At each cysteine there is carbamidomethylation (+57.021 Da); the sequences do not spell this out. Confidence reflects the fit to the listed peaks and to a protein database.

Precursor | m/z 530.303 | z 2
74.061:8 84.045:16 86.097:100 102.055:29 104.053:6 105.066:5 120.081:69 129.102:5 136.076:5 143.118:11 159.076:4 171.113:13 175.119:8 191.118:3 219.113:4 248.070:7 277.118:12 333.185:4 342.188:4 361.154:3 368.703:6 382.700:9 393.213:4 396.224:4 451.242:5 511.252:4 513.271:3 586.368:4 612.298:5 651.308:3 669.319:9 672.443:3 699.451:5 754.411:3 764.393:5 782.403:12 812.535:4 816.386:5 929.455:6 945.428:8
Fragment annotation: 84.045: immonium Q-17 | 86.097: immonium L/I | 175.119: y1 | 248.070: b2 | 361.154: b3 | 586.368: y5 | 699.451: y6 | 812.535: y7
Likeliest peptide: SCLLQVALR, 0.99
Mods: only the fixed ones | Formula: C45H82N14O13S | Theoretical neutral mass: 1058.5907 Da | Matched intensity: 35% | Bonds covered: 4 of 8 | Order taken from the database: S1-C2, Q5-L8

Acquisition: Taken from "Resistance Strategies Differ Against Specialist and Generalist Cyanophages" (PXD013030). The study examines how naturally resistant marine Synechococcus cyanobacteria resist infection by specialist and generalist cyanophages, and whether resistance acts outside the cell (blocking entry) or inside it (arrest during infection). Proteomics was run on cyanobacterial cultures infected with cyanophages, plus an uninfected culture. Sample details: organism: Synechococcus; treatment: uninfected. Digestion protease: trypsin. For these measurements the instrument was Q Exactive and fragmentation was done by HCD.